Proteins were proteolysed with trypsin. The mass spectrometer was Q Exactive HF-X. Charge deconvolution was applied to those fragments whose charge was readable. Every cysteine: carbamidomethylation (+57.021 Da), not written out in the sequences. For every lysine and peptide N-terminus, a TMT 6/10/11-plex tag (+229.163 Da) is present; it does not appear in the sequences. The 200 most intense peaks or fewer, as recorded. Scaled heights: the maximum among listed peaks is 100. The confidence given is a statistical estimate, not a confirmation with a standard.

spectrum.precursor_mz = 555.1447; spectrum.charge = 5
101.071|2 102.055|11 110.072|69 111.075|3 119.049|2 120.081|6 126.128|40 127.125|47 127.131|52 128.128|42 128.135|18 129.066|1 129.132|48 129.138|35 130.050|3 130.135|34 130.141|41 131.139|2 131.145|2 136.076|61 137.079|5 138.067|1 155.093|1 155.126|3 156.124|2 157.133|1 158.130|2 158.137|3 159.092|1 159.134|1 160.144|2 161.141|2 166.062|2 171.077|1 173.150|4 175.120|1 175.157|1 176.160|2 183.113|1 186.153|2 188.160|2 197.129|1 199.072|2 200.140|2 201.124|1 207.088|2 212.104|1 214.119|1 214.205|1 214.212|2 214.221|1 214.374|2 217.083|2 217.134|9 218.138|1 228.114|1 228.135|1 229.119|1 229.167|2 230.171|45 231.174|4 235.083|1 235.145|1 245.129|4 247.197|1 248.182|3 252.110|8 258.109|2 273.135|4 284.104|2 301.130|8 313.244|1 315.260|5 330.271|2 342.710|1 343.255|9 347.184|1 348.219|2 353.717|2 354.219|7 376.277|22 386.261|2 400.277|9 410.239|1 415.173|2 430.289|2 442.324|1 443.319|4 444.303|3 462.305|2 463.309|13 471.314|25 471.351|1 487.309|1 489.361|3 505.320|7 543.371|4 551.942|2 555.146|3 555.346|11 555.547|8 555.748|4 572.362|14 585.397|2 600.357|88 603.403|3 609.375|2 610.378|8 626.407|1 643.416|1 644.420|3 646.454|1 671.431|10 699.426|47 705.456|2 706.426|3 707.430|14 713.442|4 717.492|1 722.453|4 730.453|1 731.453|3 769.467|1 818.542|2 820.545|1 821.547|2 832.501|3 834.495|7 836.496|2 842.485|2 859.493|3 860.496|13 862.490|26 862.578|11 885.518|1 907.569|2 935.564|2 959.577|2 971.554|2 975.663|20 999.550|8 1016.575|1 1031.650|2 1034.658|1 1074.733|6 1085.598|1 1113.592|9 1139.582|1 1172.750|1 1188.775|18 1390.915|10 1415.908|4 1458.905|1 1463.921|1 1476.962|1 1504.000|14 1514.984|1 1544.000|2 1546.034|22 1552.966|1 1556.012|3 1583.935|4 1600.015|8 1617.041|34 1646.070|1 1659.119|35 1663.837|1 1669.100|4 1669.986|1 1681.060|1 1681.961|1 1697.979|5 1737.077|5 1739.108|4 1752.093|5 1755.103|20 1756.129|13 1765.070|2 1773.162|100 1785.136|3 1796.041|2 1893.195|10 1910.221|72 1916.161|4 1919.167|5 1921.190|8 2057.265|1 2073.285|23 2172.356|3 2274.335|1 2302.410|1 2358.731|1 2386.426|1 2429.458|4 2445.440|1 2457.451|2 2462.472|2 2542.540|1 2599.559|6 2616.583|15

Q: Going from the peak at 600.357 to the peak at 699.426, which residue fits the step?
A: The spacing comes out at 99.069. That corresponds to valine (V), residue mass 99.068.

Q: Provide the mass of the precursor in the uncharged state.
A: First m/z − 1.00728, then × 5: 2770.687 Da.

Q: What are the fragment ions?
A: 1773.162 (y9+); 600.357 (b4+); 1910.221 (y10+); 110.072 (imm H); 136.076 (imm Y); 127.131 (tag reporter); 129.132 (tag reporter); 699.426 (b5+); 127.125 (tag reporter); 230.171 (tag ion); 128.128 (tag reporter); 130.141 (tag reporter); 126.128 (tag reporter); 129.138 (tag reporter); 1659.119 (y8+); 130.135 (tag reporter); 862.490 (b6+); 471.314 (b3+); 2073.285 (y11+); 376.277 (y1+); 1546.034 (y7+); 975.663 (y4+); 1188.775 (y6+); 128.135 (tag reporter); 572.362 (a4+); 1756.129 (y9-NH3+); 862.578 (y3+); 102.055 (imm E); 671.431 (a5+); 1893.195 (y10-NH3+); 343.255 (b1+); 400.277 (b2+); 1113.592 (b8+); 252.110 (int(HN)); 999.550 (b7+); 301.130 (int(YH)); 505.320 (y2+); 834.495 (a6+); 1074.733 (y5+); 1697.979 (b11+); 315.260 (a1+); 137.079 (imm Y isotope); 443.319 (a3+); 2429.458 (y15+); 722.453 (int(HNLK)); 273.135 (int(YH-CO)); 231.174 (tag ion isotope); 1583.935 (b10+); 111.075 (imm H isotope); 2172.356 (y12+); 555.146 (p^5); 200.140 (int(NL-CO)); 585.397 (int(NLK)); 258.109 (int(GAE)); 415.173 (int(YHN)); 101.071 (int(GA-CO)); 131.139 (tag reporter); 971.554 (a7+); 821.547 (y8-NH3++); 131.145 (tag reporter); 129.066 (int(GA)); 201.124 (int(EV-CO)); 228.135 (int(NL)); 214.119 (int(NV)); 1669.986 (a11+); 1085.598 (a8+); 487.309 (y2-H2O+); 471.351 (int(LK)); 229.119 (int(EV))

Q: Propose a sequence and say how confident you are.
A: IGAEVYHNLKNVIKEK
Conf.: confident, 99%
Alternative assignments: none found